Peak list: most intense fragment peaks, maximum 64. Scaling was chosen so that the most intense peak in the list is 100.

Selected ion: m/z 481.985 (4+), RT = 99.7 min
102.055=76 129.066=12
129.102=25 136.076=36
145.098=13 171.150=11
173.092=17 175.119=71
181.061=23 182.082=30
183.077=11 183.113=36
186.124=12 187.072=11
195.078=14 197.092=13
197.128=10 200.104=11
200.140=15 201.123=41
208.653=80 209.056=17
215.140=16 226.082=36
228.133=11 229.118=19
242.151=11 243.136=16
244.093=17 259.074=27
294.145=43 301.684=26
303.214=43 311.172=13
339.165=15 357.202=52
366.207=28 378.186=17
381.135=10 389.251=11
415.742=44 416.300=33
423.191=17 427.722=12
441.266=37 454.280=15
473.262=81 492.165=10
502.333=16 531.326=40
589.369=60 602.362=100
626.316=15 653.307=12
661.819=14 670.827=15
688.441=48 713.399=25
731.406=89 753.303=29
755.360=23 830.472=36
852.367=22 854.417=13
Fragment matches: 175.119 (y1+); 303.214 (y2+); 416.300 (y3+); 208.653 (y3++); 531.326 (y4+); 602.362 (y5+); 301.684 (y5++); 755.360 (y6+); 378.186 (y6++); 854.417 (y7+); 427.722 (y7++); 670.827 (y12++); 244.093 (b2+); 200.140 (y3-NH3++); 661.819 (y12-H2O++); 226.082 (b2-H2O+); 339.165 (b3-H2O+); 102.055 (a1+)
Candidates:
* ENLEVSGENVVEADLKR, carrying an aluminium ion in place of three protons (+23.958 Da) at an undetermined site (0.90)
Protein match: Cytochrome b-c1 complex subunit 2, mitochondrial (QCR2, P07257)
Location: 183-199
Protein's organism: Saccharomyces cerevisiae
Observed mass: 1923.911 Da

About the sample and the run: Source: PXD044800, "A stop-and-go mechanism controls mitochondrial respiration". Taxon: Saccharomyces cerevisiae. Sample details: material: mitochondria. Protease for the digest: trypsin. Measured on Orbitrap Exploris 480.